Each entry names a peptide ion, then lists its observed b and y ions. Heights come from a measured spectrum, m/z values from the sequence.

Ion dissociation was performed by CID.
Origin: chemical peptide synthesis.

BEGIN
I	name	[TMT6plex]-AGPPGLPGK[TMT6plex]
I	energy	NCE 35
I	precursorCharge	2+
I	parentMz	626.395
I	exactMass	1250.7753
301.207 / 21 [b1]
358.229 / 23 [b2]
376.276 / 11 [y1]
433.297 / 4 [y2]
447.784 / 22 [y7++]
455.282 / 6 [b3]
476.295 / 2 [y8++]
530.350 / 100 [y3]
609.356 / 16 [b5]
643.434 / 6 [y4]
700.456 / 8 [y5]
722.440 / 48 [b6]
797.508 / 20 [y6]
876.514 / 2 [b8]
894.561 / 29 [y7]
951.582 / 27 [y8]
END

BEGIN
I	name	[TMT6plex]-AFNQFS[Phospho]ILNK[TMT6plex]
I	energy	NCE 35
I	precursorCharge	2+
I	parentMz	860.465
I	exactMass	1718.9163
301.207 / 17 [b1]
376.276 / 53 [y1]
448.276 / 27 [b2]
490.319 / 52 [y2]
515.780 / 2 [y6++]
562.319 / 26 [b3]
579.810 / 4 [y7++]
603.403 / 61 [y3]
636.831 / 3 [y8++]
690.377 / 52 [b4]
710.365 / 8 [y9++]
716.487 / 100 [y4]
837.446 / 81 [b5]
883.485 / 14 [y5]
1004.444 / 1 [b6]
1030.554 / 10 [y6]
1117.528 / 9 [b7]
1158.612 / 2 [y7]
1230.612 / 23 [b8]
1272.655 / 13 [y8]
1344.655 / 22 [b9]
1419.724 / 12 [y9]
END

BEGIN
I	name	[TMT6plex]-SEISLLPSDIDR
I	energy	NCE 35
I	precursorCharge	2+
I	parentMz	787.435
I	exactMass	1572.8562
290.146 / 2 [y2]
317.202 / 6 [b1]
403.230 / 47 [y3]
446.245 / 37 [b2]
518.257 / 2 [y4]
559.329 / 25 [b3]
605.289 / 2 [y5]
629.338 / 1 [y11++]
646.361 / 22 [b4]
702.342 / 58 [y6]
759.445 / 52 [b5]
815.426 / 17 [y7]
872.529 / 100 [b6]
928.510 / 13 [y8]
1015.542 / 30 [y9]
1056.614 / 3 [b8]
1128.626 / 27 [y10]
1171.641 / 45 [b9]
1257.668 / 8 [y11]
1284.725 / 3 [b10]
1399.752 / 33 [b11]
END

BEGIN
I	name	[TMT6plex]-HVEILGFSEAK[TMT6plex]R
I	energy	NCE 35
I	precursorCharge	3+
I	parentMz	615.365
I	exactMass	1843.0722
175.119 / 5 [y1]
266.692 / 2 [y2++]
298.174 / 5 [b3++]
302.211 / 24 [y3++]
354.716 / 10 [b4++]
366.732 / 2 [y4++]
367.229 / 30 [b1]
410.248 / 5 [y5++]
411.258 / 7 [b5++]
439.768 / 16 [b6++]
466.298 / 18 [b2]
483.782 / 10 [y6++]
512.293 / 15 [y7++]
513.303 / 9 [b7++]
532.377 / 6 [y2]
556.819 / 13 [b8++]
568.835 / 20 [y8++]
595.340 / 66 [b3]
603.414 / 28 [y3]
621.340 / 5 [b9++]
625.377 / 40 [y9++]
656.859 / 6 [b10++]
689.898 / 40 [y10++]
708.424 / 24 [b4]
732.457 / 6 [y4]
739.432 / 100 [y11++]
819.489 / 6 [y5]
821.508 / 18 [b5]
835.488 / 57 [b11++]
878.530 / 16 [b6]
966.557 / 2 [y6]
1023.578 / 11 [y7]
1025.598 / 7 [b7]
1136.662 / 5 [y8]
1241.673 / 6 [b9]
1249.747 / 2 [y9]
1477.858 / 2 [y11]
END

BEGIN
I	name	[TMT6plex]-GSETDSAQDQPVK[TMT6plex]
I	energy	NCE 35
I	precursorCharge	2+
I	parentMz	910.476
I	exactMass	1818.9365
374.224 / 2 [b2]
376.276 / 22 [y1]
475.344 / 6 [y2]
503.266 / 8 [b3]
572.397 / 35 [y3]
604.314 / 4 [b4]
700.456 / 48 [y4]
719.341 / 60 [b5]
806.373 / 7 [b6]
815.482 / 8 [y5]
877.410 / 8 [b7]
943.541 / 4 [y6]
1005.469 / 9 [b8]
1014.578 / 4 [y7]
1101.610 / 37 [y8]
1120.496 / 100 [b9]
1216.637 / 3 [y9]
1248.554 / 27 [b10]
1317.685 / 5 [y10]
1345.607 / 1 [b11]
1444.675 / 12 [b12]
1446.727 / 4 [y11]
1533.759 / 1 [y12]
END

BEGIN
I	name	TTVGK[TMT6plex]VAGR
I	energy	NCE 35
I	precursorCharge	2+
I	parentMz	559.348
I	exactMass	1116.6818
175.119 / 60 [y1]
201.627 / 6 [y4++]
203.103 / 8 [b2]
232.140 / 7 [y2]
303.178 / 19 [y3]
358.729 / 4 [b5++]
359.193 / 11 [b4]
380.256 / 15 [y5++]
402.246 / 28 [y4]
408.766 / 51 [y6++]
443.782 / 5 [b7++]
458.301 / 100 [y7++]
472.292 / 8 [b8++]
508.824 / 53 [y8++]
716.450 / 58 [b5]
759.504 / 21 [y5]
815.519 / 55 [b6]
816.525 / 62 [y6]
886.556 / 46 [b7]
915.594 / 51 [y7]
943.577 / 88 [b8]
END

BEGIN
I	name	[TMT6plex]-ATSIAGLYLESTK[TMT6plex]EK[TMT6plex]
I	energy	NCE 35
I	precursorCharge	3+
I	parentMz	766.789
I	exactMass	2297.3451
301.207 / 21 [b1]
376.276 / 68 [y1]
402.255 / 16 [b2]
431.792 / 11 [y3++]
482.316 / 13 [y4++]
489.287 / 39 [b3]
505.318 / 29 [y2]
525.832 / 71 [y5++]
590.353 / 34 [y6++]
602.371 / 39 [b4]
646.895 / 32 [y7++]
673.408 / 42 [b5]
728.427 / 58 [y8++]
730.430 / 100 [b6]
784.969 / 8 [y9++]
813.479 / 63 [y10++]
843.514 / 63 [b7]
848.998 / 76 [y11++]
862.576 / 24 [y3]
897.524 / 32 [b13++]
905.540 / 34 [y12++]
949.056 / 32 [y13++]
962.046 / 50 [b14++]
963.624 / 26 [y4]
999.580 / 71 [y14++]
1006.577 / 37 [b8]
1050.656 / 42 [y5]
1119.661 / 16 [b9]
1179.698 / 29 [y6]
1248.704 / 21 [b10]
1292.783 / 13 [y7]
1335.736 / 3 [b11]
1455.846 / 8 [y8]
END

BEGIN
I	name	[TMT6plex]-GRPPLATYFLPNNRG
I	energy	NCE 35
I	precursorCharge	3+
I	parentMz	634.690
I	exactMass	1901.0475
230.617 / 17 [y4++]
270.676 / 2 [b3++]
279.143 / 4 [y5++]
287.192 / 4 [b1]
319.203 / 2 [b4++]
346.183 / 3 [y3]
375.745 / 2 [b5++]
409.219 / 2 [y7++]
411.263 / 7 [b6++]
443.293 / 10 [b2]
460.226 / 6 [y4]
461.787 / 8 [b7++]
490.751 / 5 [y8++]
540.346 / 23 [b3]
541.275 / 10 [y9++]
543.319 / 22 [b8++]
557.279 / 83 [y5]
576.793 / 21 [y10++]
616.853 / 68 [b9++]
670.363 / 24 [y6]
673.395 / 100 [b10++]
681.862 / 4 [y12++]
721.922 / 7 [b11++]
730.388 / 20 [y13++]
750.482 / 3 [b5]
778.943 / 14 [b12++]
808.439 / 8 [y14++]
817.432 / 33 [y7]
821.519 / 5 [b6]
835.964 / 16 [b13++]
922.567 / 5 [b7]
980.495 / 14 [y8]
1081.542 / 7 [y9]
1085.630 / 5 [b8]
1152.580 / 4 [y10]
1232.699 / 4 [b9]
1345.783 / 4 [b10]
1459.769 / 2 [y13]
END

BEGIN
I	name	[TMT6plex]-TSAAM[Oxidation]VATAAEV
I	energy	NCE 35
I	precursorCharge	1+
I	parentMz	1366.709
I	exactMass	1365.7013
418.250 / 3 [b2]
489.287 / 12 [b3]
560.324 / 28 [b4]
707.360 / 23 [b5]
806.428 / 44 [b6]
807.392 / 2 [y8]
877.465 / 50 [b7]
878.429 / 3 [y9]
949.466 / 2 [y10]
978.513 / 50 [b8]
1049.550 / 56 [b9]
1120.587 / 79 [b10]
1249.630 / 100 [b11]
END

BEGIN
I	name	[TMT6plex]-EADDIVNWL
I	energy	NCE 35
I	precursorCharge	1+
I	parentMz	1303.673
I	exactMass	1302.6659
430.250 / 3 [b2]
545.277 / 27 [b3]
660.304 / 75 [b4]
773.388 / 47 [b5]
872.456 / 63 [b6]
986.499 / 77 [b7]
1172.578 / 100 [b8]
END

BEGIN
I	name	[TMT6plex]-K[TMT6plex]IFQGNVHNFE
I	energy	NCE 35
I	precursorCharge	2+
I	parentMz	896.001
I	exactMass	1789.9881
546.231 / 11 [y4]
573.855 / 18 [b6++]
587.428 / 9 [b1]
623.390 / 32 [b7++]
645.299 / 3 [y5]
691.919 / 52 [b8++]
700.512 / 11 [b2]
748.941 / 100 [b9++]
816.363 / 5 [y7]
822.475 / 67 [b10++]
847.581 / 7 [b3]
944.422 / 1 [y8]
975.639 / 11 [b4]
1032.661 / 3 [b5]
1091.490 / 4 [y9]
1146.703 / 16 [b6]
1204.575 / 3 [y10]
1245.772 / 36 [b7]
1382.831 / 2 [b8]
END

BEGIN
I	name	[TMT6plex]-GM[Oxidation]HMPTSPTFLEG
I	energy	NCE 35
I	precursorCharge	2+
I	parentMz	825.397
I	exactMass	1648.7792
494.233 / 2 [b7++]
571.286 / 10 [b3]
593.283 / 10 [b9++]
663.335 / 16 [y6]
666.818 / 40 [b10++]
682.305 / 1 [y12++]
702.326 / 47 [b4]
723.360 / 64 [b11++]
750.367 / 5 [y7]
787.881 / 100 [b12++]
799.379 / 2 [b5]
900.427 / 8 [b6]
948.467 / 26 [y9]
987.459 / 15 [b7]
1079.508 / 5 [y10]
1185.559 / 2 [b9]
END

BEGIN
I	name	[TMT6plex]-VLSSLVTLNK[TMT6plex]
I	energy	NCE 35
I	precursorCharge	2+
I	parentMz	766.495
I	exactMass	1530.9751
329.239 / 23 [b1]
376.276 / 100 [y1]
402.263 / 4 [y5++]
442.323 / 23 [b2]
458.805 / 6 [y6++]
490.319 / 38 [y2]
502.321 / 4 [y7++]
529.355 / 19 [b3]
602.379 / 19 [y9++]
603.403 / 36 [y3]
616.387 / 40 [b4]
704.450 / 62 [y4]
729.471 / 53 [b5]
803.519 / 26 [y5]
828.539 / 45 [b6]
916.603 / 15 [y6]
929.587 / 21 [b7]
1003.635 / 19 [y7]
1042.671 / 26 [b8]
1090.667 / 40 [y8]
1156.714 / 28 [b9]
1203.751 / 40 [y9]
END